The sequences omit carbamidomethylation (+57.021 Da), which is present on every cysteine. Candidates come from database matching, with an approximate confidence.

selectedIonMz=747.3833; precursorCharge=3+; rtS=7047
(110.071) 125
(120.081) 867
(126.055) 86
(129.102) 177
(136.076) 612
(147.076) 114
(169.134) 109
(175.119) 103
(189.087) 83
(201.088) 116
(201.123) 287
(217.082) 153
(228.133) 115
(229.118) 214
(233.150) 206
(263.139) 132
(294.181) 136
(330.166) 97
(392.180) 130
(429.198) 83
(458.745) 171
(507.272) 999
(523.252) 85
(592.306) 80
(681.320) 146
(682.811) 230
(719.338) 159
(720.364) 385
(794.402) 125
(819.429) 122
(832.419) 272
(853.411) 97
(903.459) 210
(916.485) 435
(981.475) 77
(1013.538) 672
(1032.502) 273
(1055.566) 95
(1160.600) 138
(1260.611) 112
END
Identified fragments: y(1) (175.119), y(6) (592.306), y(8) (720.364), y(9) (819.429), y(10) (916.485), y(10)^2 (458.745), y(11) (1013.538), y(11)^2 (507.272), y(12) (1160.600), b(2) (229.118), b(3) (392.180), b(7) (853.411), b(8) (981.475), a(2) (201.123), int. QV (228.133), int. PPV (294.181), imm. F (120.081), imm. Y (136.076)
Call: DLYFSQVQVFPPVGASGATTR (99%)
Molecular formula: C102H154N26O31
Error: +0.3 ppm
Cleavages seen: 11 of 20
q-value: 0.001
From protein: S-arrestin (SAG, P08168)
Location: 82-102
Residues the ladder does not order: D1-L2, F4-V7, G14-A15, S16-T20

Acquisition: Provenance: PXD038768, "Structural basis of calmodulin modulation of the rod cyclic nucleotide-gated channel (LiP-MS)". Taxonomy: Bos taurus. Digestion enzyme: trypsin. Spectra from Orbitrap Exploris 480, fragmentation method HCD.